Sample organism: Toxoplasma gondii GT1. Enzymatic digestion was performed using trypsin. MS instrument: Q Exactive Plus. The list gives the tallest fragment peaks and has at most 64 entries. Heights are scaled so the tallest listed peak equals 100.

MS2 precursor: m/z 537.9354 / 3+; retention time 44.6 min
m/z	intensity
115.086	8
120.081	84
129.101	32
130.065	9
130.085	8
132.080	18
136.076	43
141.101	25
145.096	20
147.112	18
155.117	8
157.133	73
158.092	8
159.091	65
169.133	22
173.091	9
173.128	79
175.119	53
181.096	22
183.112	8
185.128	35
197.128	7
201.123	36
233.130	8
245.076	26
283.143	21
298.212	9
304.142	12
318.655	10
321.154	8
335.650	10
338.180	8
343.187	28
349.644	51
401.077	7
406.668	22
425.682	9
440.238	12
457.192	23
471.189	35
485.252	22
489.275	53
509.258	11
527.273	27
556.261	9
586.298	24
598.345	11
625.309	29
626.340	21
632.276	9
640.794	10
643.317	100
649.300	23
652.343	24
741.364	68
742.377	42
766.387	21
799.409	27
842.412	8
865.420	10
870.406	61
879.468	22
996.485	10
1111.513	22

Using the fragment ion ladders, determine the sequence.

At charge 3+, a precursor m/z of 537.9354 gives a neutral mass of 1610.784 Da.

Starting from water plus a proton (19.018), the y series reads from the C-terminus:
y1 175.119: +156.101 = R
y2 338.180: +163.061 = Y
y3 485.252: +147.072 = F
y4 586.298: +101.046 = T
y5 643.317: +57.019 = G
y6 742.377: +99.060 = V
Mass difference, last y ion to MH+: 869.41 = a stretch of undetermined residues

b series, read from the N-terminus, starting from a proton (1.007):
b2 343.187: +342.180 = a gap, perhaps R + W
b3 440.238: +97.051 = P
b4 527.273: +87.035 = S
b5 626.340: +99.067 = V
b6 741.364: +115.024 = D
b7 870.406: +129.042 = E

Partial sequence: [342.180]PSVDEVGTFYR.

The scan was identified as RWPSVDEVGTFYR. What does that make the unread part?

Gap 342.180 -> RW (342.180)
The peptide's calculated mass is 1610.784 Da.

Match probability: 0.99
Fragment assignments: 175.12 -> y1, 338.18 -> y2, 485.25 -> y3, 586.30 -> y4, 643.32 -> y5, 742.38 -> y6, 343.19 -> b2, 440.24 -> b3, 527.27 -> b4, 626.34 -> b5, 741.36 -> b6, 870.41 -> b7, 158.09 -> y1-NH3, 321.15 -> y2-NH3, 625.31 -> y5-H2O, 509.26 -> b4-H2O, 598.35 -> a5, 842.41 -> a7, 245.08 -> int(DE), 120.08 -> Imm-F, 136.08 -> Imm-Y, 159.09 -> Imm-W